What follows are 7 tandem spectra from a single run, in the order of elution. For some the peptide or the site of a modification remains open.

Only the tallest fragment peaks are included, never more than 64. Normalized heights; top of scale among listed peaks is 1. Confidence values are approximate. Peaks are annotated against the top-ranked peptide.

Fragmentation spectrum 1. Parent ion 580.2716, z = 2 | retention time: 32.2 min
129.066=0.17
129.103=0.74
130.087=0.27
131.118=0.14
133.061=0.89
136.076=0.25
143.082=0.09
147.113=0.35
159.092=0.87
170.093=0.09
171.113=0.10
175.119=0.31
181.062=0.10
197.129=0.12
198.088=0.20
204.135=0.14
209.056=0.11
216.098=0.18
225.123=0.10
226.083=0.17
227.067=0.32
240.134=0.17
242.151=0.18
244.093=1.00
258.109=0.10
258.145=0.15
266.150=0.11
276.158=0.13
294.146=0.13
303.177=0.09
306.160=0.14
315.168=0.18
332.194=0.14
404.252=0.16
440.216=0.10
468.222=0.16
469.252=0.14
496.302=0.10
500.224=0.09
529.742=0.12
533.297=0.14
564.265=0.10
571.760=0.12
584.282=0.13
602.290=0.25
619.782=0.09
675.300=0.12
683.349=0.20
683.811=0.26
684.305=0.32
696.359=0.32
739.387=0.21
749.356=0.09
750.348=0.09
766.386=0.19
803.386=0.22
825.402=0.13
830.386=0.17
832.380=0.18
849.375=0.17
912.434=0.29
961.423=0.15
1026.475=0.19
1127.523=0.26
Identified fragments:
- y1, 147.113
- y3, 332.194
- y4, 469.252
- y5, 584.282
- y6, 683.349
- y7, 830.386
- b2, 143.082
- y1-H2O, 129.103
- y1-NH3, 130.087
- y2-NH3, 258.145
- y3-NH3, 315.168
- y7-CH4SO, 766.386
- y8-NH3++, 500.224
- immonium W, 159.092
Ranked matches:
  AAWM[Oxidation]VDHGQK via the M+1 peak - 0.99
Mods: oxidation on M4 | Molecular formula: C50H75N15O15S | Theoretical neutral mass: 1157.5288 Da | Measured neutral mass: 1158.529 Da (M+1 peak) | Order not shown by the fragments: G8-Q9

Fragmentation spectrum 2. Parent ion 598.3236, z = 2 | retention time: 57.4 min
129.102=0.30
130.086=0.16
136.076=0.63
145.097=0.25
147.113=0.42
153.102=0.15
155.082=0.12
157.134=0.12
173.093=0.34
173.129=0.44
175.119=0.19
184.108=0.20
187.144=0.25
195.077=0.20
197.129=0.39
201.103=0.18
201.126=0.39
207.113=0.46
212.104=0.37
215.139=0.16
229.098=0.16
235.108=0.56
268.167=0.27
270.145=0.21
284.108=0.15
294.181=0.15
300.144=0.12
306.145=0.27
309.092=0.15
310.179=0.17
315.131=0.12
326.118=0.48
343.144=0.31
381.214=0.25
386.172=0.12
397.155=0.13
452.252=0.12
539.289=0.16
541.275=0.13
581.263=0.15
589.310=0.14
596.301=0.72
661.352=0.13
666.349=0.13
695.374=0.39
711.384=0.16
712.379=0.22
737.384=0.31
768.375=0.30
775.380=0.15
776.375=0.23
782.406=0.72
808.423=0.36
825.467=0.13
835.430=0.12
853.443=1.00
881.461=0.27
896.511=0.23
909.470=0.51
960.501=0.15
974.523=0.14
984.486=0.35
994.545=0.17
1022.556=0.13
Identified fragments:
- y1, 147.113
- y2, 310.179
- y5, 666.349
- y6, 737.384
- y7, 808.423
- y8, 909.470
- y9, 1022.556
- b2, 173.093
- y1-H2O, 129.102
- y1-NH3, 130.086
- b2-H2O, 155.082
- b3-H2O, 268.167
- a2, 145.097
- precursor-NH3++, 589.310
- int ANE, 315.131
- immonium Y, 136.076
Ranked matches:
  ATLTAANEIYK via the M+1 peak - 0.99
Mods: none | Molecular formula: C53H87N13O18 | Theoretical neutral mass: 1193.6292 Da | Source protein: Laminin subunit gamma-1 (A0A8R2ALQ3) | Measured neutral mass: 1194.633 Da (M+1 peak) | Order not shown by the fragments: A1-T2, N7-I9

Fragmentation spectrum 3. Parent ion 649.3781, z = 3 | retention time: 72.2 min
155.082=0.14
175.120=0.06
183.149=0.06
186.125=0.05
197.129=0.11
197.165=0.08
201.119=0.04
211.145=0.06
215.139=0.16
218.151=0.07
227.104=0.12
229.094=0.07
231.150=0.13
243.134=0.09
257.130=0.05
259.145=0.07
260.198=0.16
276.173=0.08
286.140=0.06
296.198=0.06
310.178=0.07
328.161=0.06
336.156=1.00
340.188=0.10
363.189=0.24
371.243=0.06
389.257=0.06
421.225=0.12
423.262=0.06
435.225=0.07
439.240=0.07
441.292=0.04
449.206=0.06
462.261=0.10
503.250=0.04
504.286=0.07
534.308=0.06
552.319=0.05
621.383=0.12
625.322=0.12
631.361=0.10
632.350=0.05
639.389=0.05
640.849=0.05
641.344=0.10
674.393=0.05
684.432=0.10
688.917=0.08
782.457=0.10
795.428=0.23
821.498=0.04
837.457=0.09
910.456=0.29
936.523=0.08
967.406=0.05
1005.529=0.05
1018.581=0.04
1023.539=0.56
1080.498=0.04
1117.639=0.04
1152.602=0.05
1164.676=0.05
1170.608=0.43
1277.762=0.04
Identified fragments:
- y2, 260.198
- y6, 684.432
- y7, 821.498
- y10, 1164.676
- y11, 1277.762
- y11++, 639.389
- y12++, 688.917
- b2, 243.134
- a2, 215.139
Ranked matches:
  LENNVVLSK[Carbamidomethyl]AHPVLDLK - 0.35
  anything else - 0.65
Measured neutral mass: 1945.112 Da

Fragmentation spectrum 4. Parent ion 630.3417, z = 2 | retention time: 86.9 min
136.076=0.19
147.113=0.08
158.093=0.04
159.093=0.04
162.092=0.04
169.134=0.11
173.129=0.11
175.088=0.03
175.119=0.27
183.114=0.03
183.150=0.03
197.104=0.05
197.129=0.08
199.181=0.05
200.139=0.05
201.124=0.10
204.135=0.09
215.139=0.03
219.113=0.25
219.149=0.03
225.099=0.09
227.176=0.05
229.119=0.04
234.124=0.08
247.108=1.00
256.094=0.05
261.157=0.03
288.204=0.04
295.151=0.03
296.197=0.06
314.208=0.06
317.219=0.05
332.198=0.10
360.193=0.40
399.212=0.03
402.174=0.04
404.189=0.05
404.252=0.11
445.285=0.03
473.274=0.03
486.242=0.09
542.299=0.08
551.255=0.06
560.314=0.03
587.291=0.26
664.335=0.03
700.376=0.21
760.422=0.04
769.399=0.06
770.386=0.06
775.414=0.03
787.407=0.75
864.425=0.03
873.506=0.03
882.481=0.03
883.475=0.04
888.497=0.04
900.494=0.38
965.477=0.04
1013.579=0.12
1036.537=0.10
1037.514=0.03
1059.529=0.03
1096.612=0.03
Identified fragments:
- y1, 175.119
- y3, 399.212
- y4, 486.242
- y5, 587.291
- y6, 700.376
- y7, 787.407
- y8, 900.494
- y9, 1013.579
- b2, 247.108
- b3, 360.193
- b4, 473.274
- b5, 560.314
- y1-NH3, 158.093
- y2-NH3, 295.151
- y7-H2O, 769.399
- y7-NH3, 770.386
- y8-H2O, 882.481
- b5-H2O, 542.299
- a1, 162.092
- a2, 219.113
- a3, 332.198
- a4, 445.285
- int LS-CO, 173.129
- int LS-H2O, 183.114
- int SH-CO, 197.104
- int LT-H2O, 197.129
- int LL-CO, 199.181
- int LS, 201.124
- int LT, 215.139
- int SH, 225.099
- int LL, 227.176
- int LLS-H2O, 296.197
- int LLS, 314.208
- immonium Y, 136.076
Ranked matches:
  [Delta:H(2)C(2)]-YGLLSLTSSHR - 0.85
  anything else - 0.15
Mods: an acetaldehyde adduct on the N-terminus | Theoretical neutral mass: 1258.6670 Da | Measured neutral mass: 1258.669 Da | Order not shown by the fragments: Y1-G2, S9-H10

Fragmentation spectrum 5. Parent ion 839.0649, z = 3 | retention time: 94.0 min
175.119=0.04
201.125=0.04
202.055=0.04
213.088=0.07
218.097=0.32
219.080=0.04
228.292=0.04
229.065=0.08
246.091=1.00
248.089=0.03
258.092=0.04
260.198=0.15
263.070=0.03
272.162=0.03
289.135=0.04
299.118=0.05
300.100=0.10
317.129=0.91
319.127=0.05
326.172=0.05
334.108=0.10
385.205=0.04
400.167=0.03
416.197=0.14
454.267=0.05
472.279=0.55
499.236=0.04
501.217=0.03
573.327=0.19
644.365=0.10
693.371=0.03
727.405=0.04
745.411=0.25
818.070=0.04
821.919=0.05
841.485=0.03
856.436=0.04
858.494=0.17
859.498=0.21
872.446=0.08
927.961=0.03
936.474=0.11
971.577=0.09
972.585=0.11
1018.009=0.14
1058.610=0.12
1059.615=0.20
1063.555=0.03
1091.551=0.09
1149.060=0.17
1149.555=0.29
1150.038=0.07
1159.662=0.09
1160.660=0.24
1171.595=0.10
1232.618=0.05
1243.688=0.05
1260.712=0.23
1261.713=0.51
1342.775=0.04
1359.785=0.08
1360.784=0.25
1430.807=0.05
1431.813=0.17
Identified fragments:
- y1, 175.119
- y5, 693.371
- y6, 856.436
- y9, 1171.595
- y13++, 821.919
- y14++, 872.446
- y15++, 936.474
- y16++, 1018.009
- y17++, 1091.551
- y18++, 1149.060
- b2, 219.080
- b3, 334.108
- y15-NH3++, 927.961
- y18++ iso1, 1149.555
Ranked matches:
  AM[Oxidation]DFYQTSLRDPAFYQLYNR - 0.90
Mods: oxidation on M2 | Molecular formula: C114H163N29O34S | Theoretical neutral mass: 2514.1638 Da | Measured neutral mass: 2514.173 Da | Order not shown by the fragments: A1-M2, S8-D11, P12-F14, Q16-N19

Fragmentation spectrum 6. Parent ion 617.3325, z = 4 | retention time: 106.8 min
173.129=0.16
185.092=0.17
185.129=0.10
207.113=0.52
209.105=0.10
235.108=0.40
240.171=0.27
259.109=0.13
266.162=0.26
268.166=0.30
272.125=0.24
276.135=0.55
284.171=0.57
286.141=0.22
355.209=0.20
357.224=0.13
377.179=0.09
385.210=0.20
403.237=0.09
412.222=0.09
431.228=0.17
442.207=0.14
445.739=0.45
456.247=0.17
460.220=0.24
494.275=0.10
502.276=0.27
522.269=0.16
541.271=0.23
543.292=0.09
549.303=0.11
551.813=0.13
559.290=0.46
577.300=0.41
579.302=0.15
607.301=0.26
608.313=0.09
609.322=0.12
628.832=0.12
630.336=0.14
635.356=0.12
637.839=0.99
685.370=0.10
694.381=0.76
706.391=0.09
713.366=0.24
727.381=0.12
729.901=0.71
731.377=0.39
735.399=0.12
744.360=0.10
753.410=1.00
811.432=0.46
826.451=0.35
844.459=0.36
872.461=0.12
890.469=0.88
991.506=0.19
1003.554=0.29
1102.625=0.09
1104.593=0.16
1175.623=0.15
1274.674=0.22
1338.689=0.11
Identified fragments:
- y2, 284.171
- y3, 355.209
- y7, 753.410
- y8, 890.469
- y8++, 445.739
- y9, 1003.554
- y9++, 502.276
- y10, 1102.625
- y10++, 551.813
- y11++, 609.322
- y12, 1274.674
- y12++, 637.839
- y13++, 694.381
- y14++, 729.901
- y15++, 811.432
- y18+++, 630.336
- b2, 276.135
- b3, 377.179
- b5, 577.300
- b7, 731.377
- b8, 844.459
- y2-H2O, 266.162
- y12-H2O++, 628.832
- y13-H2O++, 685.370
- b2-NH3, 259.109
- b4-H2O, 460.220
- b5-H2O, 559.290
- b7-H2O, 713.366
- b8-H2O, 826.451
- a5, 549.303
- int AI, 185.129
- int YA-CO, 207.113
- int AH, 209.105
- int YA, 235.108
- int PGI, 268.166
- int GDV, 272.125
- int IGD, 286.141
- int IGDV, 385.210
- int PGIY, 431.228
Ranked matches:
  FQTTVPGIYAIGDVIHGPMLAHK via the M+1 peak - 0.99
Mods: none | Molecular formula: C114H177N29O30S | Theoretical neutral mass: 2464.2937 Da | Measured neutral mass: 2465.301 Da (M+1 peak) | Order not shown by the fragments: F1-Q2, T4-V5, P6-G7, G17-L20, H22-K23

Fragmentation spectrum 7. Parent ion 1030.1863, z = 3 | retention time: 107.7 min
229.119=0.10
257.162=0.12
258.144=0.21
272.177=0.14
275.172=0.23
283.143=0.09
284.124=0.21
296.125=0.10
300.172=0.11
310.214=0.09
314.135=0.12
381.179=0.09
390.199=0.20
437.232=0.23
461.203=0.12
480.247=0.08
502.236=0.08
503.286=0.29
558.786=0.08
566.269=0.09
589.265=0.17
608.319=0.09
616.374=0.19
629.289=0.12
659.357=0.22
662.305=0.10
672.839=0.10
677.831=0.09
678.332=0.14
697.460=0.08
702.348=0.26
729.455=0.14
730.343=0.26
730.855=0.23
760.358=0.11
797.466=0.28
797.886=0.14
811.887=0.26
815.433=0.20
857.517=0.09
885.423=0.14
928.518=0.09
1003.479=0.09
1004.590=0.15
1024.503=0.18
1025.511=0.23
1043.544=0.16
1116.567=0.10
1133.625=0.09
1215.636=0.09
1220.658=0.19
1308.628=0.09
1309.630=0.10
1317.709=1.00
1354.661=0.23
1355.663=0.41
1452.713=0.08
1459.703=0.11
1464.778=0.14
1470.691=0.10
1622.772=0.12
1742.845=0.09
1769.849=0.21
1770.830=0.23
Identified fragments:
- y2, 275.172
- y3, 390.199
- y4, 503.286
- y5, 616.374
- y6, 729.455
- y7, 857.517
- y8, 1004.590
- y9, 1133.625
- y10, 1220.658
- y11, 1317.709
- y11++, 659.357
- y12, 1464.778
- y14, 1742.845
- b2, 300.172
- b3, 437.232
- b4, 566.269
- b6, 760.358
- b8, 1003.479
- b8++, 502.236
- b9, 1116.567
- b9++, 558.786
- b10, 1215.636
- b10++, 608.319
- b11++, 672.839
- b12, 1459.703
- b12++, 730.343
- b13, 1622.772
- b13++, 811.887
- b14, 1769.849
- b14++, 885.423
- y2-H2O, 257.162
- y2-NH3, 258.144
- a2, 272.177
- int DI, 229.119
- int PSE-H2O, 296.125
- int PSE, 314.135
- int FPSE, 461.203
- int PSEFQ, 589.265
- int PSEFQL, 702.348
Ranked matches:
  LWHEGHKDIVEDYFPSEFQLILDQK via the M+2 peak - 0.99
Mods: none | Molecular formula: C144H208N34O42 | Theoretical neutral mass: 3085.5185 Da | Measured neutral mass: 3087.537 Da (M+2 peak) | Order not shown by the fragments: L1-W2, G5-H6, K7-D8, Q24-K25

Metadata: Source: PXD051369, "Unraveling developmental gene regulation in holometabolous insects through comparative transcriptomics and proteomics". Sample organism: Bombyx mori. Sample conditions: material: whole animal; time: pupa, day 3 post-pupation; stage: pupa. Proteins were subjected to digestion with trypsin. Spectra were recorded on Orbitrap Exploris 480 using HCD fragmentation.